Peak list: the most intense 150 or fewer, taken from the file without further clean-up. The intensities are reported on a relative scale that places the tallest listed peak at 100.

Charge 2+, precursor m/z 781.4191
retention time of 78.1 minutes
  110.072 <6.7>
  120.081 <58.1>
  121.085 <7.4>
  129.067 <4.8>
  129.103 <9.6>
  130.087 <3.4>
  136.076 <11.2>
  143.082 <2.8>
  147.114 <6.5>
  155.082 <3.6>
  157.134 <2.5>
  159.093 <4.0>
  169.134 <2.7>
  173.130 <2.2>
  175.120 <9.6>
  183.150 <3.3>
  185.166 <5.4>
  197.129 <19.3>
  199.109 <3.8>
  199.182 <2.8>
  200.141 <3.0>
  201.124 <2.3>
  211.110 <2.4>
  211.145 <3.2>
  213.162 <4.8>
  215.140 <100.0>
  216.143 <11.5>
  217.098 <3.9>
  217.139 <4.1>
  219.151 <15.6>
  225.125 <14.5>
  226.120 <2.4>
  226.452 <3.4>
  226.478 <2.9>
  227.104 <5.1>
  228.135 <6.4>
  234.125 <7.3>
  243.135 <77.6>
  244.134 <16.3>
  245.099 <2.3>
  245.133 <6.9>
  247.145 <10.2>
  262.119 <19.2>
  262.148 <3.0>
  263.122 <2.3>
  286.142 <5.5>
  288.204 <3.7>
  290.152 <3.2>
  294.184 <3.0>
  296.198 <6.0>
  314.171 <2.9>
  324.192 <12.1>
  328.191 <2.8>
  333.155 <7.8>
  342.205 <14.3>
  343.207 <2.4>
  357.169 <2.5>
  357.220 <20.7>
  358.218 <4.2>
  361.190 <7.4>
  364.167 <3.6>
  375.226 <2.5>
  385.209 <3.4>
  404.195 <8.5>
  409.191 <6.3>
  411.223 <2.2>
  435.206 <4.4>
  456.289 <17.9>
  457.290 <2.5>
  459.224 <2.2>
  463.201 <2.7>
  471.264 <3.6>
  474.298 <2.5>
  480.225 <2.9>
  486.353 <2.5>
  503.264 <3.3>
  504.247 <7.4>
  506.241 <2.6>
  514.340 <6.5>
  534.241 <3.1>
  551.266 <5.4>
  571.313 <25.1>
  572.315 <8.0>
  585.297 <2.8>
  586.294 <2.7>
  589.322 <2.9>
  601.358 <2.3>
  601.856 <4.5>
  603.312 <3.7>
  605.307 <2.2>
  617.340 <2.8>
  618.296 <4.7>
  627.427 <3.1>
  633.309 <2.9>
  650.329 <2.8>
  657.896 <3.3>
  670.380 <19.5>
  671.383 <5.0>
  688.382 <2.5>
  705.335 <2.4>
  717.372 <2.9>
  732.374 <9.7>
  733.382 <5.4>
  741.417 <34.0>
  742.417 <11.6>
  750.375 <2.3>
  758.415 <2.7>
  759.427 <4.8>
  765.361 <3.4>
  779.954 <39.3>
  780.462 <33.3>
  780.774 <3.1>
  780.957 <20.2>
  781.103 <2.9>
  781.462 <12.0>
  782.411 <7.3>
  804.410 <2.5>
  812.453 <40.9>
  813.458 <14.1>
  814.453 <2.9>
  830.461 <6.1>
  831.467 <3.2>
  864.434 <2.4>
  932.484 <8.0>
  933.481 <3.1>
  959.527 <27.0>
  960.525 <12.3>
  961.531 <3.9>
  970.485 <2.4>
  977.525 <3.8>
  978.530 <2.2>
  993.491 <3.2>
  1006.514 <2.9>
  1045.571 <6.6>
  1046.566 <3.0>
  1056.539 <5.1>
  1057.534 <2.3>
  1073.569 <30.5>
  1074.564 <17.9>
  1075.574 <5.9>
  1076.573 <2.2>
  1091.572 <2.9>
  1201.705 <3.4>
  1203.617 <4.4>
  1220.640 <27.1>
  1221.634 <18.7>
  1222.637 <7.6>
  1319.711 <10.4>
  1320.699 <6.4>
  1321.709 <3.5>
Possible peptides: unassigned
Measured neutral mass: 1560.824 Da

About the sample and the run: The sample was digested using trypsin. The spectra were recorded with HCD fragmentation.